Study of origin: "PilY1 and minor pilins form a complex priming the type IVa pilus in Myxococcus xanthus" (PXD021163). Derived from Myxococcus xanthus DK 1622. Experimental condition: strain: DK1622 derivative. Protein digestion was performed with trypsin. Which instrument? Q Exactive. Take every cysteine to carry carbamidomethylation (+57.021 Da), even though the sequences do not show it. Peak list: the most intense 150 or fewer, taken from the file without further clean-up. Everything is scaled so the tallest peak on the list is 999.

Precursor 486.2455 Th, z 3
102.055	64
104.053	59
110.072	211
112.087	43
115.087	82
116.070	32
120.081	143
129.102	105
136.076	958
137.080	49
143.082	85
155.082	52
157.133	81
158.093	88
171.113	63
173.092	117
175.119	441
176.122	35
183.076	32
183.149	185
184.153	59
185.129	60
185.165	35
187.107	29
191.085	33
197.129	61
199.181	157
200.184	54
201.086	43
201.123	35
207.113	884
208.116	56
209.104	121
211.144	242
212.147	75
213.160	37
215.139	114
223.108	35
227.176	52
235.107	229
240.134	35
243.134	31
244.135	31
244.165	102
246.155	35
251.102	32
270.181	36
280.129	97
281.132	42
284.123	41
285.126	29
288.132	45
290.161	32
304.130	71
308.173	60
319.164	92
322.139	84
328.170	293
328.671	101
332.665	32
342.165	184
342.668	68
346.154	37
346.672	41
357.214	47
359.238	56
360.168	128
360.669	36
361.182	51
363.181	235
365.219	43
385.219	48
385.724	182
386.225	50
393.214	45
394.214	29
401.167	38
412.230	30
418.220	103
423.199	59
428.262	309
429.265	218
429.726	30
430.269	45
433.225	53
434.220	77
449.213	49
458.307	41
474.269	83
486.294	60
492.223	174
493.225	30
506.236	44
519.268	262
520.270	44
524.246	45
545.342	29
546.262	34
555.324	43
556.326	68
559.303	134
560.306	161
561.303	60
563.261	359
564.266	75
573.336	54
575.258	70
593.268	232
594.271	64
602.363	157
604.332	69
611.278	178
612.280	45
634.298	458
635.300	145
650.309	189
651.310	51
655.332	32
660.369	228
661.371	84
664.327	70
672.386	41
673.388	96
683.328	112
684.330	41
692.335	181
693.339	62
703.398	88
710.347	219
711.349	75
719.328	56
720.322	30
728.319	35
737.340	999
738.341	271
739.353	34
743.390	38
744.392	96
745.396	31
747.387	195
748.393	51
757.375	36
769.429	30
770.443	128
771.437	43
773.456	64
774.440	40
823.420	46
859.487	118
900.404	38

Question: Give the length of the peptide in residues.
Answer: 14 residues in total.

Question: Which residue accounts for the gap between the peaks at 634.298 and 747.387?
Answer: The separation is 113.089, consistent with leucine or isoleucine (L/I) at residue mass 113.084.

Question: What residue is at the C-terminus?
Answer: Arginine [R].

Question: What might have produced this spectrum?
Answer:
#1 HAVDTSVLAAEGMR [99%]

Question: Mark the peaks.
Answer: [(175.119, "y1 +R"), (363.181, "y3 +GM"), (492.223, "y4 +E"), (563.261, "y5 +A"), (634.298, "y6 +A"), (747.387, "y7 +L"), (209.104, "b2 +HA"), (308.173, "b3 +V"), (423.199, "b4 +D"), (524.246, "b5 +T"), (611.278, "b6 +S"), (710.347, "b7 +V"), (158.093, "y1-NH3"), (346.154, "y3-NH3"), (290.161, "b3-H2O"), (506.236, "b5-H2O"), (593.268, "b6-H2O"), (692.335, "b7-H2O"), (346.672, "b7-H2O 2+"), (102.055, "E immonium"), (104.053, "M immonium"), (110.072, "H immonium"), (112.087, "R-NH3 immonium"), (176.122, "y1 13C"), (493.225, "y4 13C"), (564.266, "y5 13C"), (594.271, "b6-H2O 13C"), (612.280, "b6 13C"), (635.300, "y6 13C"), (693.339, "b7-H2O 13C"), (711.349, "b7 13C"), (748.393, "y7 13C")]
Likely interfering peptide: AYSMTGWR/2 at m/z 486.22, with b2 235.107, b3 322.139, y3 418.220, y4 519.268, y5 650.309, y6 737.340, y7 900.404